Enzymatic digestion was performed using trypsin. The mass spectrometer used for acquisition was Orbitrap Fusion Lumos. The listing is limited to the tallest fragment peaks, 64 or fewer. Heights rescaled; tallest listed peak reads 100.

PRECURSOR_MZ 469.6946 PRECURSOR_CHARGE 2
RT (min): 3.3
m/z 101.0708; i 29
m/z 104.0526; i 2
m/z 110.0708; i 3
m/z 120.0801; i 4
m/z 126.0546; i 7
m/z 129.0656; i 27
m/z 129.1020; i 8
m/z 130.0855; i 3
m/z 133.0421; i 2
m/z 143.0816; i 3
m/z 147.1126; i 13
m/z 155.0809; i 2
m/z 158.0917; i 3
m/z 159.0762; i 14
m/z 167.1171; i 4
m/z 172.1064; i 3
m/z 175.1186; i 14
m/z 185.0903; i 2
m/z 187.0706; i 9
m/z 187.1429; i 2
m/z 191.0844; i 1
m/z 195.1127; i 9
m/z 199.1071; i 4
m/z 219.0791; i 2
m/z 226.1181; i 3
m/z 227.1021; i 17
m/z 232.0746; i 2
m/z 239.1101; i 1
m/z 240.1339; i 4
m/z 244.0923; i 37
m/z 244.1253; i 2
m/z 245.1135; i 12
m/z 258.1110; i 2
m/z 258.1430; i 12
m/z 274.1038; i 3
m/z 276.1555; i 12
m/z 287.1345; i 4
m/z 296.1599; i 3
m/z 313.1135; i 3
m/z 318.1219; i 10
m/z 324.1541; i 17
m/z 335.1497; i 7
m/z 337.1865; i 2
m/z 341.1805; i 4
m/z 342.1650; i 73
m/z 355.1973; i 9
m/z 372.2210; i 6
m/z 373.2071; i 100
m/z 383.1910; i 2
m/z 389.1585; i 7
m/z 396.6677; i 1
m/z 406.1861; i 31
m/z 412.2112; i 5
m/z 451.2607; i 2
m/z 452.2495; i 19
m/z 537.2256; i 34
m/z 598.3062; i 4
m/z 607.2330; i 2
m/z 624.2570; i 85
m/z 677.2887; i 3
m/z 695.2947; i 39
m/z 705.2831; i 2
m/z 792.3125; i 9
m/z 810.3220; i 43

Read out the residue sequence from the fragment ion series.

Precursor at m/z 469.6946 and 2+, hence neutral mass 937.375 Da.

y ladder, starting at 19.018 for water plus a proton, read from the C-terminus:
y1 175.1186: +156.1008 = R
y2 335.1497: +160.0311 = C(+57.02)
y3 406.1861: +71.0364 = A
y4 537.2256: +131.0395 = M
y5 624.2570: +87.0314 = S
y6 695.2947: +71.0377 = A
y7 810.3220: +115.0273 = D
MH+ - last y ion: 128.06 = maybe Q, or A + G; order not shown

b ladder (N-terminus first), start = proton (1.007):
b(n) 129.0656: +128.0583 = maybe Q, or A + G; order not shown
b(n) 244.0923: +115.0267 = D

The steps fix {128.0583}DASMAC[+57.0215]R, where a mass stands for residues that they leave open.

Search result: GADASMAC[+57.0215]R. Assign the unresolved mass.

128.0583: GA, 128.059 by calculation
Whole peptide: calculated 937.375 Da, measured 937.375.

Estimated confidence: 99%
Fragment ions:
| m/z | ion |
|---|---|
| 101.0708 | a2 |
| 104.0526 | immonium M |
| 129.0656 | b2 |
| 133.0421 | immonium C(cam) |
| 158.0917 | y1-NH3 |
| 159.0762 | internal AS |
| 175.1186 | y1 |
| 187.0706 | internal AD |
| 191.0844 | internal SM-CO |
| 219.0791 | internal SM |
| 232.0746 | internal AC[+57.0215] |
| 244.0923 | b3 |
| 274.1038 | internal DAS |
| 318.1219 | y2-NH3 |
| 335.1497 | y2 |
| 389.1585 | y3-NH3 |
| 406.1861 | y3 |
| 537.2256 | y4 |
| 607.2330 | y5-NH3 |
| 624.2570 | y5 |
| 677.2887 | y6-H2O |
| 695.2947 | y6 |
| 792.3125 | y7-H2O |
| 810.3220 | y7 |